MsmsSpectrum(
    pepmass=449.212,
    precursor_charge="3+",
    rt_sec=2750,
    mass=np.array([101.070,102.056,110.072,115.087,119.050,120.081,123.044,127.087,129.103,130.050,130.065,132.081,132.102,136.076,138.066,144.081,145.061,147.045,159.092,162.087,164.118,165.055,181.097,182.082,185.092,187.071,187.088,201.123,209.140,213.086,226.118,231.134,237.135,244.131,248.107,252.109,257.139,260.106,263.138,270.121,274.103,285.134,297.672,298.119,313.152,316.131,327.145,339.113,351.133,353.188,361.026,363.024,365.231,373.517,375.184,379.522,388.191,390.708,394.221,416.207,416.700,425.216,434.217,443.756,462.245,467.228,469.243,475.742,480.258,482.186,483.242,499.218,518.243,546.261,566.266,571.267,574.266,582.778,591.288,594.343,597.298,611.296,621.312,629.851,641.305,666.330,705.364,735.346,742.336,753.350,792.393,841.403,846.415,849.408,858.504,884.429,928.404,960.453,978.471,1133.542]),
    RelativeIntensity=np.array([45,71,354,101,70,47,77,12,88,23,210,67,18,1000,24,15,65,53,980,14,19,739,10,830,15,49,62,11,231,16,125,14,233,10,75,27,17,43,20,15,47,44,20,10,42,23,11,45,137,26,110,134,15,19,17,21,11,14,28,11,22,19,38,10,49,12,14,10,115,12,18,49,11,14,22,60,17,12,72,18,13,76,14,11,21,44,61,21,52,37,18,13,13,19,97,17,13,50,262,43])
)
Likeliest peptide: HVKDPQSGEWY (prob. 0.99)
Mods: none | Elemental formula: C61H84N16O19 | Theoretical neutral mass: 1344.6099 Da | Matched intensity: 60% | Protein: Ubiquitin carboxyl-terminal hydrolase 48 (USP48, Q86UV5) | Protein positions: 357-367 | Taxon: Homo sapiens | Residues the ladder does not order: H1-V2, P5-Q6
Peak annotations:
- 182.082: y1
- 237.135: b2
- 365.231: b3
- 480.258: b4
- 705.364: b6
- 353.188: b6++
- 792.393: b7
- 425.216: b8++
- 978.471: b9
- 582.778: b10++
- 462.245: b4-H2O
- 388.191: b7-NH3++
- 416.207: b8-H2O++
- 416.700: b8-NH3++
- 960.453: b9-H2O
- 574.266: b10-NH3++
- 209.140: a2
- 145.061: SG internal
- 185.092: DP-CO internal
- 187.071: GE internal
- 213.086: DP internal
- 226.118: PQ internal
- 244.131: KD internal
- 274.103: SGE internal
- 298.119: EW-H2O internal
- 313.152: PQS internal
- 316.131: EW internal
- 469.243: KDPQ internal
- 499.218: PQSGE internal
- 101.070: Imm-Q
- 102.056: Imm-E
- 110.072: Imm-H
- 136.076: Imm-Y
- 159.092: Imm-W

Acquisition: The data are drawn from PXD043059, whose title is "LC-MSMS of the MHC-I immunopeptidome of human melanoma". The sample was sourced from Homo sapiens. Sample details: extract: MHC class I immunoprecipitated peptides. No protease step here; the peptides were measured undigested. For these measurements the instrument was orbitrap.